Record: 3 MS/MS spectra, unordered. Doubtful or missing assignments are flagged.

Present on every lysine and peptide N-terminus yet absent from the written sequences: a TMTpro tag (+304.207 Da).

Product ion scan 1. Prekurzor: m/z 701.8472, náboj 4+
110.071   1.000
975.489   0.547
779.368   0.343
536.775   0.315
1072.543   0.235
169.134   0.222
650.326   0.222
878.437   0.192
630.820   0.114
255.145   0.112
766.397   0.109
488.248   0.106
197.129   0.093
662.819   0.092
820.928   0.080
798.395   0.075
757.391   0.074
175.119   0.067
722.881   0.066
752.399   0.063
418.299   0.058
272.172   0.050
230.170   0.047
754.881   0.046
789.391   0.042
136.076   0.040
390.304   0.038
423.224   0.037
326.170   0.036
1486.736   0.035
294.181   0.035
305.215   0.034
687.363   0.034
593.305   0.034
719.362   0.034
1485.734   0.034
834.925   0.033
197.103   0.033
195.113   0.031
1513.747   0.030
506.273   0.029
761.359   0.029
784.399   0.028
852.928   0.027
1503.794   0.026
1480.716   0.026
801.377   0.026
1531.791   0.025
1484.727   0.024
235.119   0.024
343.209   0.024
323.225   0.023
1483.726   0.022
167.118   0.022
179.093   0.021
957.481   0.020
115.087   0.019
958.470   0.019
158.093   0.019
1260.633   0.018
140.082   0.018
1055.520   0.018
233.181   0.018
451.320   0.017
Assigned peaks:
y1 +R: 175.119
y2 +P: 272.172
y3 +A: 343.209
y4 +Y: 506.273
y5 +S: 593.305
y6 +G: 650.326
y7 +E: 779.368
y8 +V: 878.437
y9 +P: 975.489
y9^2: 488.248
y10 +P: 1072.543
y10^2: 536.775
b1 +L: 418.299
b8^2: 662.819
b9^2 +I: 719.362
b10^2 +A: 754.881
b11^2 +S: 798.395
y1-17: 158.093
y2-17: 255.145
y7-18: 761.359
y9-18: 957.481
y9-17: 958.470
y10-17: 1055.520
b8-64: 1260.633
b11-64: 1531.791
b11-18^2: 789.391
a1: 390.304
internal PP-28: 167.118
internal PV-28: 169.134
internal PP: 195.113
internal PV: 197.129
internal HP: 235.119
internal PPV: 294.181
internal PVE: 326.170
internal PPVE: 423.224
H immonium: 110.071
Y immonium: 136.076
whole tag: 305.215
Peptide candidates:
- LM[Oxidation]ENMRNDIASHPPVEGSYAPR	0.60
- LMENM[Oxidation]RNDIASHPPVEGSYAPR	0.35
Protein: Staphylococcal nuclease domain-containing protein 1 (SND1, Q7KZF4) | Precursor neutral mass: 2803.360 Da

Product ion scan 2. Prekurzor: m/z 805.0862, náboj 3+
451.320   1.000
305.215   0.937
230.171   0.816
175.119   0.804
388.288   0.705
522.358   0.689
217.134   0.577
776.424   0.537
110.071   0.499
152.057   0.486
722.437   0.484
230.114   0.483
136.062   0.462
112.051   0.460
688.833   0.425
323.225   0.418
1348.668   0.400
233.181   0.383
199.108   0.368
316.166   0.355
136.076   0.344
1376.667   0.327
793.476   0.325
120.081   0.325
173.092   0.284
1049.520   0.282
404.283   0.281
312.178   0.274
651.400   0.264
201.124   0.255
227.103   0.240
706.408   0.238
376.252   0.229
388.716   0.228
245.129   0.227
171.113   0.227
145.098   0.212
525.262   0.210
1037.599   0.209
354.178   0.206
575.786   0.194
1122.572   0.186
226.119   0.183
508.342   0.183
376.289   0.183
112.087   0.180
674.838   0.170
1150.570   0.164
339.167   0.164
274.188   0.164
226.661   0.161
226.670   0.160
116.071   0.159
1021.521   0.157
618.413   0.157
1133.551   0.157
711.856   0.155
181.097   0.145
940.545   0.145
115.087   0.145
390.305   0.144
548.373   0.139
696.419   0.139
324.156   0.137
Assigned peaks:
y1 +K: 451.320
y2 +A: 522.358
y3 +E: 651.400
y4 +A: 722.437
y5 +A: 793.476
y6 +F: 940.545
y7 +P: 1037.599
b4: 776.424
b4^2: 388.716
b7 +GSE: 1049.520
b7^2: 525.262
b8 +T: 1150.570
b8^2: 575.786
b10 +PE: 1376.667
b10^2: 688.833
b8-17: 1133.551
a7: 1021.521
a8: 1122.572
a10: 1348.668
internal PFA: 316.166
internal PEP: 324.156
R-17 immonium: 112.087
F immonium: 120.081
whole tag: 305.215
Peptide candidates:
- READGSETPEPFAAEAK	0.99
Chemical formula: C92[13C]14H167N23[15N]4O36 | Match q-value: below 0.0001 | Protein: Staphylococcal nuclease domain-containing protein 1 (SND1, Q7KZF4) | Precursor neutral mass: 2412.237 Da

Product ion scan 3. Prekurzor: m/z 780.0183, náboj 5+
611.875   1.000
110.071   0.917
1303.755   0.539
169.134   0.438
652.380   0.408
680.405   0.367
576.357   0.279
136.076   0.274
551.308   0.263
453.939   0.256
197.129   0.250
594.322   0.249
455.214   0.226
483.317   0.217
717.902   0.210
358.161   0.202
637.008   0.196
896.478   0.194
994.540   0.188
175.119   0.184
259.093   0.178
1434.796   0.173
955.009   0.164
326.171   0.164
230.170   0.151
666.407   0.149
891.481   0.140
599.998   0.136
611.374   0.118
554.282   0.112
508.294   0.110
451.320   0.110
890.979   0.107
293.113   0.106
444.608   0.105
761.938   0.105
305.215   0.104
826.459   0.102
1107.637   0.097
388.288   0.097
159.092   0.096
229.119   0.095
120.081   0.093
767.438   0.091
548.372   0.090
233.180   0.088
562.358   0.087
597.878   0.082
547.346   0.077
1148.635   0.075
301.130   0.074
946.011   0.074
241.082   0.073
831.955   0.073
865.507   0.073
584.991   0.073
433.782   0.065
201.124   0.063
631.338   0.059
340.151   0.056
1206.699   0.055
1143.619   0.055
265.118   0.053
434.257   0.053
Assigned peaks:
y1 +R: 175.119
y4 +EKE: 865.507
y5 +E: 994.540
y6 +L: 1107.637
y7 +V: 1206.699
y8 +P: 1303.755
y8^2: 652.380
y9 +M: 1434.796
y9^2: 717.902
y10^2 +V: 767.438
y11^2 +E: 831.955
y12^2 +E: 896.478
y13^2 +V: 946.011
b1 +E: 434.257
b2^2 +K: 433.782
b3^2 +V: 483.317
b4^2 +W: 576.357
b5^2 +A: 611.875
b6^2 +H: 680.405
b6^3: 453.939
b7^2 +Y: 761.938
b7^3: 508.294
b8^2 +E: 826.459
b8^3: 551.308
b9^2 +E: 890.979
b9^3: 594.322
b10^2 +Q: 955.009
b10^3: 637.008
internal PV-28: 169.134
internal PV: 197.129
internal VE-28: 201.124
internal VE: 229.119
internal EE-18: 241.082
internal EE: 259.093
internal YE-28: 265.118
internal YE: 293.113
internal HY: 301.130
internal PVE: 326.171
internal VEE-18: 340.151
internal VEE: 358.161
internal PVEE: 455.214
internal PVEEV: 554.282
H immonium: 110.071
Y immonium: 136.076
W immonium: 159.092
whole tag: 305.215
b9^2 isotope: 891.481
Peptide candidates:
- EKVWAHYEEQPVEEVMPVLEEKER	0.99
Chemical formula: C157[13C]21H278N36[15N]6O52S | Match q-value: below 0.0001 | Protein: Staphylococcal nuclease domain-containing protein 1 (SND1, Q7KZF4) | Precursor neutral mass: 3895.055 Da

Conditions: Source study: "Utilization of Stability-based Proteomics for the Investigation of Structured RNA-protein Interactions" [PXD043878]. The origin of the sample is Homo sapiens. Conditions of this sample: strain: LNCaP; material: nuclear lysate. Proteolysis: trypsin. Instrument: Orbitrap Exploris 480, HCD.